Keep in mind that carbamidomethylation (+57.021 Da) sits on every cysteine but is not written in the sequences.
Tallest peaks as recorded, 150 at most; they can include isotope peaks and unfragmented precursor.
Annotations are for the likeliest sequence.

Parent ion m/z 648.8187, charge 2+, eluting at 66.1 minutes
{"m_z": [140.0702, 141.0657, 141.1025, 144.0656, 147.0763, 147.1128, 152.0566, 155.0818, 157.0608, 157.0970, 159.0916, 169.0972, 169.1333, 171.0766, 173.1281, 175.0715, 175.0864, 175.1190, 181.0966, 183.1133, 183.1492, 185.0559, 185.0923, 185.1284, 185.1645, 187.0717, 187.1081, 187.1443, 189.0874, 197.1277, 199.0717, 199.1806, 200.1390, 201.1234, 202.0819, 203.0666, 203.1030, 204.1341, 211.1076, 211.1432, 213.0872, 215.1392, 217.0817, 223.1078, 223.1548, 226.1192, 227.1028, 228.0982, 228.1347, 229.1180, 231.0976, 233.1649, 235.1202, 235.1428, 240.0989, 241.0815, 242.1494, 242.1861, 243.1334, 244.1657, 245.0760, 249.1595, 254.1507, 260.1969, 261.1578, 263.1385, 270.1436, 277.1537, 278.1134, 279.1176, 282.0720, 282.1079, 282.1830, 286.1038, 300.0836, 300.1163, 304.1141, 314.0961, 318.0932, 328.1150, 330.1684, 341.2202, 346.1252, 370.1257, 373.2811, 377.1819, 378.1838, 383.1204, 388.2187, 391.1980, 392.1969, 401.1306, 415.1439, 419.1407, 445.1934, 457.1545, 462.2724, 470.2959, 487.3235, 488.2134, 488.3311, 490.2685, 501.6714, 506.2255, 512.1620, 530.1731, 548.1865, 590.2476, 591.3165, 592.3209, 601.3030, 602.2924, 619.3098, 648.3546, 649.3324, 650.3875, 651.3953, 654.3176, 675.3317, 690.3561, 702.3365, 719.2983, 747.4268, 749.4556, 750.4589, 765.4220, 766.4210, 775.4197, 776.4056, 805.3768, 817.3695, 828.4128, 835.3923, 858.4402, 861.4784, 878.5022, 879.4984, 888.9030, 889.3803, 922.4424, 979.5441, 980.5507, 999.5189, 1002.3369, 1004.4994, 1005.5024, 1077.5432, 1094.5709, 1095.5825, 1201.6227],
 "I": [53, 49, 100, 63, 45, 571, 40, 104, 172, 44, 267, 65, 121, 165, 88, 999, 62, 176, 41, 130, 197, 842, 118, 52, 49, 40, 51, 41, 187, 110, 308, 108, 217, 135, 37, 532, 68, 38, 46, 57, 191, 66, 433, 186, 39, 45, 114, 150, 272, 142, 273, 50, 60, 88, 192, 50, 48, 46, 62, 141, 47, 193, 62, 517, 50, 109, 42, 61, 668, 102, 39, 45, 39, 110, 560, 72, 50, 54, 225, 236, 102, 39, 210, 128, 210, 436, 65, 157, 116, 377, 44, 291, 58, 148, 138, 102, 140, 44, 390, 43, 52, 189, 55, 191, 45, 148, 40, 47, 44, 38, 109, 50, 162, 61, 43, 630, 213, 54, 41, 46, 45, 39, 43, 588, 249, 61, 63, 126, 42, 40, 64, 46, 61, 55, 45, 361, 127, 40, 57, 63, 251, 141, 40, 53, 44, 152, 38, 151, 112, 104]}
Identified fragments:
147.11: y1 +K
260.20: y2 +I
373.28: y3 +I
487.32: y4 +N
749.46: y6 +VY
878.50: y7 +E
979.54: y8 +T
1094.57: y9 +D
203.07: b2 +DS
318.09: b3 +D
419.14: b4 +T
548.19: b5 +E
242.19: y2-H2O
470.30: y4-NH3
861.48: y7-NH3
1077.54: y9-NH3
185.06: b2-H2O
300.08: b3-H2O
401.13: b4-H2O
530.17: b5-H2O
175.07: a2
286.10: internal-SDT-H2O
304.11: internal-SDT
328.12: internal-DTE-H2O
330.17: internal-TEV
341.22: internal-NII
346.13: internal-DTE
377.18: internal-VYN
391.20: internal-YNI
445.19: internal-DTEV
490.27: internal-VYNI
506.23: internal-EVYN
378.18: internal-VYN isotope
488.33: y4 isotope
750.46: y6 isotope
879.50: y7 isotope
980.55: y8 isotope
1095.58: y9 isotope
Plausible peptides:
- DSDTEVYNIIK: firm, 99%
Modifications: none; Mass error: -1.3 ppm; Matched intensity: 46%; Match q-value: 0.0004; Protein: Serine hydroxymethyltransferase (SHMT1, A0A9L0TGS9); Position in protein: 74-84; Protein's organism: Equus caballus; Order taken from the database: D1-S2, V6-Y7

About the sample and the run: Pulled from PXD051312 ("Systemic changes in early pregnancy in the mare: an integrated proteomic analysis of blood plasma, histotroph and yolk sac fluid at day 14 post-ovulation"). Source organism: Equus caballus. The digesting enzyme was trypsin. Fragmentation used: HCD.